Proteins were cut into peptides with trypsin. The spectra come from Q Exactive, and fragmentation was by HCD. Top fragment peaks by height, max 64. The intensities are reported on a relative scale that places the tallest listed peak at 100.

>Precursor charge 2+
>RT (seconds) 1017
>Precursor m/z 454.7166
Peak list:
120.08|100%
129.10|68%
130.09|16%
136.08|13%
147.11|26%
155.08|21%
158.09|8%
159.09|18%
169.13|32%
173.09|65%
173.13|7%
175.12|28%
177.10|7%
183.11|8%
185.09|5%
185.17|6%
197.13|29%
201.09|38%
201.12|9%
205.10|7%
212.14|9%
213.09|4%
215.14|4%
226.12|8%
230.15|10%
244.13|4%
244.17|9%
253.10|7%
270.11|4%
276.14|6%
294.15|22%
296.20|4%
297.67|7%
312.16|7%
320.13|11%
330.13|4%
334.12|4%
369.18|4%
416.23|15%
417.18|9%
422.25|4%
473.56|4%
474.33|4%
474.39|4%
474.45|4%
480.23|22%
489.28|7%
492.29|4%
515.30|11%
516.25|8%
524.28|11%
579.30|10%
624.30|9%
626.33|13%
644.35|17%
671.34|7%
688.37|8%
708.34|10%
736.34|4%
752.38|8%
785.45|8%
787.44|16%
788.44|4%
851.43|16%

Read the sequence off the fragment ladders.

The precursor m/z of 454.7166 at charge 2+ translates to a neutral mass of 907.419 Da.

The y series goes from the C-terminus, and its starting value is water plus a proton (19.018):
y1 147.11: +128.09 = K
y2 294.15: +147.04 = M(+15.99)
y3 480.23: +186.08 = W
y4 579.30: +99.07 = V
y5 708.34: +129.04 = E
Gap between the last y ion and the whole peptide (MH+): 200.09 = a gap, perhaps A + E

Take a proton (1.007) as the start and read the b series from the N-terminus:
b2 201.09: +200.08 = a gap, perhaps A + E
b3 330.13: +129.04 = E

Result: (200.08 Da)EVWM[Oxidation]K, incomplete where a mass is shown.

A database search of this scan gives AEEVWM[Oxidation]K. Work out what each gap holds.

AE accounts for the 200.08 gap (calc. 200.080).
Whole peptide: calculated 907.411 Da, measured 907.419.

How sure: high, 99%
Explained peaks: y1 at 147.11, y2 at 294.15, y3 at 480.23, y4 at 579.30, y5 at 708.34, b2 at 201.09, b3 at 330.13, y1-H2O at 129.10, y1-NH3 at 130.09, y2-CH4SO at 230.15, y2-H2O at 276.14, y3-CH4SO at 416.23, y4-CH4SO at 515.30, y5-CH4SO at 644.35, a2 at 173.09, imm W at 159.09